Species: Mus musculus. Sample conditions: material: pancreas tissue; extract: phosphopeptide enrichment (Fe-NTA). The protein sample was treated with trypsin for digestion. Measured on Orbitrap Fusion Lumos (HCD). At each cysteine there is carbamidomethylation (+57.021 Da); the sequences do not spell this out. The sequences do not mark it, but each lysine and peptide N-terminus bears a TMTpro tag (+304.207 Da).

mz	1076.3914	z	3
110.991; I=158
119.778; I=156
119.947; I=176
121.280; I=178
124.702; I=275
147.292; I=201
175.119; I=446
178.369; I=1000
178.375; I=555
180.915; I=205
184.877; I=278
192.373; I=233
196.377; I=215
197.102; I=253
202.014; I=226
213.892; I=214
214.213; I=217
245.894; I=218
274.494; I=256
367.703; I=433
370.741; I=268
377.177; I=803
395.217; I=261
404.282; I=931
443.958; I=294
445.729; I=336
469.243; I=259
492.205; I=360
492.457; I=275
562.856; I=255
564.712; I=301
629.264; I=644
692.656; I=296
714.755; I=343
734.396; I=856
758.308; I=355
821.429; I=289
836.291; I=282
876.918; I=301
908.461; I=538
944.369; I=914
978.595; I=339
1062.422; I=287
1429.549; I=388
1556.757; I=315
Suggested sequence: VTNDSSSS(ph)SSSSSSDSDS(ph)DGEEHDSDR
P(correct): 10%
Not ruled out: VTNDSSSSSSSSSSDS(ph)DS(ph)DGEEHDSDR 10%; VTNDSSSSS(ph)SSSSSDSDS(ph)DGEEHDSDR 5%; VTNDSSSSSSSSSS(ph)DSDS(ph)DGEEHDSDR 5%; other 70%
Positional isomers that this scan does not fully resolve.
Assignments (top candidate):
175.119	y1
377.177	y3
492.205	y4
629.264	y5
758.308	y6
944.369	y8
404.282	b1
734.396	b4
821.429	b5
908.461	b6
564.712	y10-H3PO4++